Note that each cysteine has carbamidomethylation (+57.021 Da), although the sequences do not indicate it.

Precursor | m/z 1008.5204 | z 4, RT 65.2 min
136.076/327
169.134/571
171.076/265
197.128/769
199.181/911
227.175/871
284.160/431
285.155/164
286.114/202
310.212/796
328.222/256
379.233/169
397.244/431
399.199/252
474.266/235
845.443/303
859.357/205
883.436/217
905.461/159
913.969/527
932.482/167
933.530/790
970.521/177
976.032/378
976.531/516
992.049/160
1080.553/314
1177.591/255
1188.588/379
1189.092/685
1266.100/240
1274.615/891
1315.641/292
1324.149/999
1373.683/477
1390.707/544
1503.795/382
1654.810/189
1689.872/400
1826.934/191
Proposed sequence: LLTSPVLYNGNLVVGDSEGYLHWINVEDGRFVAQQK [90%]
Modifications: none
Chemical formula: C183H280N48O55
Error: -1.6 ppm
Share of listed intensity explained: 86%
Bonds covered: 15 of 35
Protein match: Outer membrane protein assembly factor BamB (bamB, P77774)
Neutral mass: 4030.052 Da
Peak annotations: y4+ 474.266 | y8+ 933.530 | y10+ 1177.591 | y12+ 1390.707 | y13+ 1503.795 | y14+ 1689.872 | y14++ 845.443 | y15+ 1826.934 | y15++ 913.969 | y16++ 970.521 | y18++ 1080.553 | y20++ 1188.588 | y22++ 1274.615 | y23++ 1324.149 | y24++ 1373.683 | b2+ 227.175 | b3+ 328.222 | y15-NH3++ 905.461 | y22-NH3++ 1266.100 | y23-NH3++ 1315.641 | b3-H2O+ 310.212 | b4-H2O+ 397.244 | a2+ 199.181 | internal PV-CO 169.134 | internal PV 197.128 | internal SPV 284.160 | internal GNL 285.155 | internal NGN 286.114 | internal NGNL 399.199 | imm Y 136.076 | y20++ M+1 1189.092

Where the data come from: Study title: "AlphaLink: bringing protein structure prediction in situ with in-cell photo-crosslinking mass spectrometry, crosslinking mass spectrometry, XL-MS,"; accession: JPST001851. The analysed material came from Escherichia coli. Photo-leucine labelled E. coli UV-crosslinked in cells; membrane enrichment, SDS-PAGE in-gel trypsin digestion, SCX then SEC fractionation; C18 nanoLC on Orbitrap Fusion Lumos, DDA, decision-tree HCD, Orbitrap MS2. The sample: run type: fraction series; strain: K12; material: cells; treatment: photo-leucine labelling and in-cell UV crosslinking; dose: 0.75 mM photo-leucine; time: 22 h growth; medium: M9 minimal medium with 0.2% glucose; extract: membrane fraction, crosslinked peptides enriched by SCX and SEC; fraction: SCX20_SEC6. Peptides were produced with trypsin as the protease. Instrument used: Orbitrap Fusion Lumos.